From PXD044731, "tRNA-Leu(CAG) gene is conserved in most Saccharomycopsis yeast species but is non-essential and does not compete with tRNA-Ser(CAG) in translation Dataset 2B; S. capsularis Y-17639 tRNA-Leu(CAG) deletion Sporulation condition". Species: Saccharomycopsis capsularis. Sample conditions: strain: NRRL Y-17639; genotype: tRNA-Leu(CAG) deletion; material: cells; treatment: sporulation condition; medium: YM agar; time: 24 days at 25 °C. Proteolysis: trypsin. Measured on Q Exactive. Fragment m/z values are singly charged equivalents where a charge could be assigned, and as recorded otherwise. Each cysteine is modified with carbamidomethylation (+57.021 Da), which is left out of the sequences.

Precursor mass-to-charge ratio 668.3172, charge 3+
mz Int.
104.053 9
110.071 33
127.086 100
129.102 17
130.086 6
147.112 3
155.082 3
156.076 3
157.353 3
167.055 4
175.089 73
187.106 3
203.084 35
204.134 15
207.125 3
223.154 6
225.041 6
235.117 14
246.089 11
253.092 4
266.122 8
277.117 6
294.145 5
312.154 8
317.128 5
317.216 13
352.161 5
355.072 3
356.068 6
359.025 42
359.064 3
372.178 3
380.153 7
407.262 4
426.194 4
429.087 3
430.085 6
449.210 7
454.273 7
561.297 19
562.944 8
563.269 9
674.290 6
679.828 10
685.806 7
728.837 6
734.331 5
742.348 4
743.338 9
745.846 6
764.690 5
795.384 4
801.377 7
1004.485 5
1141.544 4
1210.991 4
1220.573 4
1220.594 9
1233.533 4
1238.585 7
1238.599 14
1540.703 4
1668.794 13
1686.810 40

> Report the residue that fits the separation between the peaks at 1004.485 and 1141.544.
The step is 137.059; histidine (H) has residue mass 137.059 and matches it.

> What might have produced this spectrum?
AMNPVDHPHGGGNHQHIGK (very strong, 99%)

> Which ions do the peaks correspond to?
| m/z | ion |
|---|---|
| 104.05 | M immonium |
| 110.07 | H immonium |
| 129.10 | y1-H2O |
| 130.09 | y1-NH3 |
| 147.11 | y1 |
| 175.09 | a2 |
| 187.11 | y2-NH3 |
| 203.08 | b2 |
| 204.13 | y2 |
| 207.13 | int HP-CO |
| 235.12 | int HP |
| 246.09 | int MN |
| 253.09 | int DH |
| 266.12 | int HQ |
| 312.15 | int PVD |
| 317.13 | b3 |
| 317.22 | y3 |
| 352.16 | int VDH |
| 372.18 | int HPH |
| 426.19 | int NPVD |
| 449.21 | int PVDH |
| 454.27 | y4 |
| 562.94 | y16³⁺ |
| 679.83 | y13-NH3²⁺ |
| 745.85 | y14²⁺ |
| 795.38 | y15²⁺ |
| 1004.49 | y10 |
| 1141.54 | y11 |
| 1238.60 | y12 |
| 1668.79 | y16-H2O |
| 1686.81 | y16 |